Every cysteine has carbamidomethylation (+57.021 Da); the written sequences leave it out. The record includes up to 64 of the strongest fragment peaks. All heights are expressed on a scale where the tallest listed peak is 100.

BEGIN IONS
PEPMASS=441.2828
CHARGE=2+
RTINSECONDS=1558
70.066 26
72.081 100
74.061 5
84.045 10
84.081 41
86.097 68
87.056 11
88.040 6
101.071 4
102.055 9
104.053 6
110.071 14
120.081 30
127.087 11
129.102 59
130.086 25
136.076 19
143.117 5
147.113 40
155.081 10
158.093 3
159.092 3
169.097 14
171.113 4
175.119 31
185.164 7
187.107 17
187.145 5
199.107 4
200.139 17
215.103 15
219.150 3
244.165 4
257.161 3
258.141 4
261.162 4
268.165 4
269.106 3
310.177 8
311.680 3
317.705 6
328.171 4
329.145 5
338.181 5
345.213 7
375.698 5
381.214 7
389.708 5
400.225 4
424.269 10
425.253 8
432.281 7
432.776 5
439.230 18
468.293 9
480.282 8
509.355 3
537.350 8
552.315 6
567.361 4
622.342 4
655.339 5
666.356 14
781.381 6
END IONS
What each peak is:
ion	m/z
y1 +K	147.113
y3 +PT	345.213
b2 +GP	155.081
b3 +I	268.165
b4 +R	424.269
b5 +I	537.350
b6^2+ +P	317.705
y1-H2O	129.102
y1-NH3	130.086
a2	127.087
a5	509.355
RIPT internal	468.293
imm P	70.066
imm T	74.061
imm K-NH3	84.081
imm L/I	86.097
Hits:
1. GPIRIPTK 99%
Mods: none
Formula: C40H72N12O10
Explained intensity: 41%
Cleavages seen: 6 of 7
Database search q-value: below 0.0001
Protein match: Small ribosomal subunit protein uS10 (100115087, A0A7M7G722)
Observed mass: 880.551 Da
Order not shown by the fragments: G1-P2

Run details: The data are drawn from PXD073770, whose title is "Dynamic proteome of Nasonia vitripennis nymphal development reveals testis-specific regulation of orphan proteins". The material is from Nasonia vitripennis. Digestion was done with trypsin. The instrument used was Q Exactive HF.